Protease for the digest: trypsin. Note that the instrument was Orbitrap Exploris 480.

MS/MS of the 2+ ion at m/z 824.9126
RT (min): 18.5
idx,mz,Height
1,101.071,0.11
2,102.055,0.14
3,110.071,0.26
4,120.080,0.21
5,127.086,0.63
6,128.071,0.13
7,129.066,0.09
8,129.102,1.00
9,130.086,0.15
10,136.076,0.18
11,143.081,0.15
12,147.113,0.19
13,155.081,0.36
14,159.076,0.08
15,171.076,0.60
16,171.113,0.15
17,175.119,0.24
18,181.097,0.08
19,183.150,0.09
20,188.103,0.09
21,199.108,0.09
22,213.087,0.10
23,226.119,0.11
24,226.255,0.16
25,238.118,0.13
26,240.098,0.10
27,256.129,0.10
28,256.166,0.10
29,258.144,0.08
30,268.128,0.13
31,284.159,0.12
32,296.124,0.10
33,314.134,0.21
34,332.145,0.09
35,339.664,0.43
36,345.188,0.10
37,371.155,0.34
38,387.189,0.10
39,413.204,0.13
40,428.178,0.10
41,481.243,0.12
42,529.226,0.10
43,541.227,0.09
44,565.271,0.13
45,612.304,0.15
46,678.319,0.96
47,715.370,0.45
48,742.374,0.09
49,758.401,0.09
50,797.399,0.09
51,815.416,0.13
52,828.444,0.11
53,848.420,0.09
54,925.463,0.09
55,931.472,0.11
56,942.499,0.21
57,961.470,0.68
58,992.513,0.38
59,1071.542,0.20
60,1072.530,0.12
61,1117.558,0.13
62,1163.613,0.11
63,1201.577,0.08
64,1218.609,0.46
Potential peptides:
1. ETTVFENLPEKADR (99%)
Modified residues: none
Elemental formula: C71H113N19O26
Monoisotopic mass: 1647.8104 Da
Mass error: +0.1 ppm
Intensity explained: 19%
Bonds covered: 6 of 13
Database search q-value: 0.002
Precursor neutral mass: 1647.811 Da
Residues the ladder does not order: E1-T3, N7-L8, P9-D13
What each peak is: a(1) = 102.055, imm. F = 120.080, y(1) = 175.119, b(2)-H2O = 213.087, b(3)-H2O = 314.134, b(3) = 332.145, b(4)-H2O = 413.204, y(6) = 715.370, y(8) = 942.499, y(9) = 1071.542, y(10)-NH3 = 1201.577, y(10) = 1218.609